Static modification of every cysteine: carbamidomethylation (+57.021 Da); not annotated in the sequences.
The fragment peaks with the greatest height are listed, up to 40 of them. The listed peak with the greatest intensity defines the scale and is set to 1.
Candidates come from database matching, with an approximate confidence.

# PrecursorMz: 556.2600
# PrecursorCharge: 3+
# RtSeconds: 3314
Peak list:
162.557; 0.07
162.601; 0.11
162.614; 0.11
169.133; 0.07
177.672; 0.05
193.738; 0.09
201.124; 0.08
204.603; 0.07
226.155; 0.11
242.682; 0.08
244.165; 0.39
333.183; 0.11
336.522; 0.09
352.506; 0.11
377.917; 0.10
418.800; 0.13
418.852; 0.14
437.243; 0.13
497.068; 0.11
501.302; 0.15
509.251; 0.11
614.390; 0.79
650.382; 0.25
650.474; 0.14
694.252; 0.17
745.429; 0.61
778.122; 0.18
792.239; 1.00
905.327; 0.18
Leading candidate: QHS(ph)FDNIMLEKPK - fairly confident
Chemical formula: C70H112N19O24PS | Monoisotopic mass: 1665.7586 Da | Error: -0.3 ppm | Explained intensity: 56% | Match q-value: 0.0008
Annotation: y2-H2O at 226.155, y2 at 244.165, y4 at 501.302, y5 at 614.390, y6 at 745.429, b6-NH3 at 792.239, b7-NH3 at 905.327

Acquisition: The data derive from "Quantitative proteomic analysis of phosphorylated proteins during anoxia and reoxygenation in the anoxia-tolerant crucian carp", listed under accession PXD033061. The biological source of the sample is Carassius carassius. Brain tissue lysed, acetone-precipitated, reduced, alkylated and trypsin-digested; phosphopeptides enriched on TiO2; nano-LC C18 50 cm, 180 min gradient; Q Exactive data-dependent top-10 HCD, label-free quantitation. The peptides come from proteins digested with trypsin. Instrument = Q Exactive.